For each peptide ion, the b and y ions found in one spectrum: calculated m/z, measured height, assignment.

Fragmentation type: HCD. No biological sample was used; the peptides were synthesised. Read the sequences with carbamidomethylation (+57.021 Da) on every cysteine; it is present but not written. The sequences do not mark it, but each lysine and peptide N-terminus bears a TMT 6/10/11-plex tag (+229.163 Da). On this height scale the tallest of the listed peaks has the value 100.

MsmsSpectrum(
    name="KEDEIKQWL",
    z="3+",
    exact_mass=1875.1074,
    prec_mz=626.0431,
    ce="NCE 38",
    mass_to_charge=[132.102, 294.218, 318.181, 358.739, 416.252, 446.240, 480.774, 523.316, 537.316, 587.428, 715.945, 779.974, 803.498, 831.498, 916.582, 960.540, 1045.624, 1073.624, 1160.651, 1289.694],
    rel_int=[3, 6, 5, 12, 100, 1, 35, 8, 13, 2, 14, 15, 15, 6, 5, 5, 17, 3, 4, 2],
    annotation=["y1", "b1++", "y2", "b2++", "b3++", "y3", "b4++", "y6++", "b5++", "b1", "b6++", "b7++", "y4", "b3", "y5", "b4", "y6", "b5", "y7", "y8"]
)

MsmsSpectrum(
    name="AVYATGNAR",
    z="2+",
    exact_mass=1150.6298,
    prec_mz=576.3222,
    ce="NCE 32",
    mass_to_charge=[175.119, 246.156, 301.207, 400.276, 417.220, 518.268, 563.339, 589.305, 634.376, 735.424, 752.369, 792.445, 851.437, 906.488, 977.525],
    rel_int=[100, 9, 54, 53, 12, 14, 41, 25, 49, 22, 76, 26, 77, 49, 49],
    annotation=["y1", "y2", "b1", "b2", "y4", "y5", "b3", "y6", "b4", "b5", "y7", "b6", "y8", "b7", "b8"]
)

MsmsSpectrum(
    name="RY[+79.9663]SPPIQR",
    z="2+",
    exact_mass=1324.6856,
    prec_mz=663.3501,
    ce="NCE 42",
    mass_to_charge=[175.119, 303.178, 386.271, 407.197, 416.262, 455.723, 512.265, 513.314, 576.294, 610.367, 629.301, 697.399, 716.333, 940.429, 1023.523, 1151.581],
    rel_int=[100, 14, 13, 8, 2, 18, 6, 6, 13, 25, 4, 7, 8, 5, 5, 7],
    annotation=["y1", "y2", "b1", "b4++", "y3", "b5++", "b6++", "y4", "b7++", "y5", "b2", "y6", "b3", "y7", "b6", "b7"]
)

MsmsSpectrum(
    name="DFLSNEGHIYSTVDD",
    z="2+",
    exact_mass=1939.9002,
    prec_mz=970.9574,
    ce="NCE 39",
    mass_to_charge=[249.072, 345.197, 348.140, 492.266, 565.277, 605.350, 621.819, 692.382, 703.351, 806.425, 935.467, 992.489, 1129.548],
    rel_int=[5, 23, 1, 24, 77, 30, 11, 19, 5, 23, 33, 100, 6],
    annotation=["y2", "b1", "y3", "b2", "b8++", "b3", "b9++", "b4", "b10++", "b5", "b6", "b7", "b8"]
)

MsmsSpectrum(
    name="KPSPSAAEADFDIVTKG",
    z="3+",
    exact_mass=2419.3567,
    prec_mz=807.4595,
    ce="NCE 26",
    mass_to_charge=[294.218, 386.260, 433.297, 478.302, 513.821, 534.345, 549.340, 587.428, 613.861, 633.413, 649.379, 706.893, 746.497, 780.427, 837.941, 861.524, 894.483, 917.475, 944.017, 994.541, 1008.593, 1123.620, 1194.657, 1323.699],
    rel_int=[3, 4, 14, 4, 11, 48, 18, 12, 47, 50, 41, 76, 26, 39, 100, 25, 55, 5, 33, 9, 17, 14, 9, 5],
    annotation=["b1++", "b3++", "y2", "b5++", "b6++", "y3", "b7++", "b1", "b8++", "y4", "b9++", "b10++", "y5", "b11++", "b12++", "y6", "b13++", "y16++", "b14++", "b15++", "y7", "y8", "y9", "y10"]
)

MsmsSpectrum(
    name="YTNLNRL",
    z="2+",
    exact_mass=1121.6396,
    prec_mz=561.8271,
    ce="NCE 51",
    mass_to_charge=[288.203, 393.234, 402.246, 494.281, 608.324, 629.373, 721.408, 730.421],
    rel_int=[7, 68, 10, 64, 100, 6, 9, 4],
    annotation=["y2", "b1", "y3", "b2", "b3", "y5", "b4", "y6"]
)

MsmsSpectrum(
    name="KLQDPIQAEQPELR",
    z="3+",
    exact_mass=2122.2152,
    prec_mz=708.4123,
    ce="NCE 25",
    mass_to_charge=[175.119, 288.203, 350.760, 414.789, 472.302, 514.298, 520.829, 577.371, 590.820, 641.400, 642.357, 676.919, 741.440, 771.400, 805.469, 842.437, 918.517, 943.598, 970.495, 975.059, 1180.632],
    rel_int=[2, 8, 1, 3, 100, 3, 2, 7, 2, 6, 3, 3, 6, 1, 5, 3, 6, 2, 3, 1, 24],
    annotation=["y1", "y2", "b2++", "b3++", "b4++", "y4", "b5++", "b6++", "y10++", "b7++", "y5", "b8++", "b9++", "y6", "b10++", "y7", "b12++", "b4", "y8", "b13++", "y10"]
)

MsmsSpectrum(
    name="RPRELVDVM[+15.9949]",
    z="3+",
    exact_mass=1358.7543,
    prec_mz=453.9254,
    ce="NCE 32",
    mass_to_charge=[166.053, 265.122, 320.216, 384.738, 441.280, 490.814, 548.327, 597.861],
    rel_int=[15, 3, 2, 1, 3, 5, 100, 9],
    annotation=["y1", "y2", "b3++", "b4++", "b5++", "b6++", "b7++", "b8++"]
)

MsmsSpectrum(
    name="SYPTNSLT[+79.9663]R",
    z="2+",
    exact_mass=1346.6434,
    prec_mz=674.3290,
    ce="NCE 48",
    mass_to_charge=[175.119, 317.202, 480.266, 678.366, 792.409, 879.441],
    rel_int=[67, 100, 90, 20, 16, 6],
    annotation=["y1", "b1", "b2", "b4", "b5", "b6"]
)

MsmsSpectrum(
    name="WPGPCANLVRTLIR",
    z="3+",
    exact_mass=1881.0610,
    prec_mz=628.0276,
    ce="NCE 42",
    mass_to_charge=[175.119, 288.203, 379.256, 401.287, 416.250, 435.798, 492.819, 502.335, 513.302, 528.338, 570.324, 608.353, 656.880, 685.390, 690.874, 733.917, 757.504, 797.940, 898.444, 1012.487, 1125.571, 1369.773],
    rel_int=[73, 5, 2, 5, 54, 1, 2, 13, 2, 4, 56, 2, 12, 16, 3, 100, 2, 3, 3, 4, 1, 1],
    annotation=["y1", "y2", "y6++", "y3", "b1", "y7++", "y8++", "y4", "b2", "y9++", "b3", "y10++", "y11++", "y12++", "b10++", "y13++", "y6", "b12++", "b6", "b7", "b8", "y12"]
)

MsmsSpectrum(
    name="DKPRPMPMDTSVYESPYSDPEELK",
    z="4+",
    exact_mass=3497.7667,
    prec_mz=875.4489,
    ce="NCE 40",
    mass_to_charge=[345.197, 376.276, 422.753, 478.308, 489.360, 509.612, 543.295, 572.306, 605.328, 618.402, 653.840, 702.455, 706.401, 747.445, 763.915, 814.439, 844.498, 857.955, 907.489, 959.525, 989.021, 1046.557, 1053.542, 1097.058, 1209.620, 1306.673, 1328.145, 1526.822],
    rel_int=[21, 67, 17, 4, 49, 17, 6, 16, 3, 40, 2, 6, 2, 22, 79, 11, 100, 53, 37, 9, 18, 9, 15, 7, 3, 4, 3, 3],
    annotation=["b1", "y1", "y5++", "b4++", "y2", "b9+++", "b10+++", "b11+++", "b12+++", "y3", "y9++", "b2", "b8++", "y4", "b9++", "b10++", "y5", "b11++", "b12++", "y6", "b13++", "y7", "b14++", "b15++", "y8", "y9", "b19++", "b9"]
)

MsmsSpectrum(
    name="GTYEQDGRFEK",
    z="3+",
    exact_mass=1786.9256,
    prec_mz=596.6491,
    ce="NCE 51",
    mass_to_charge=[287.192, 376.276, 388.239, 404.748, 433.258, 505.318, 551.303, 554.801, 568.780, 619.322, 652.387, 680.345, 808.404, 923.431, 980.452],
    rel_int=[48, 74, 100, 2, 21, 50, 65, 4, 3, 9, 57, 49, 12, 16, 7],
    annotation=["b1", "y1", "b2", "y4++", "y5++", "y2", "b3", "y7++", "b8++", "y8++", "y3", "b4", "b5", "b6", "b7"]
)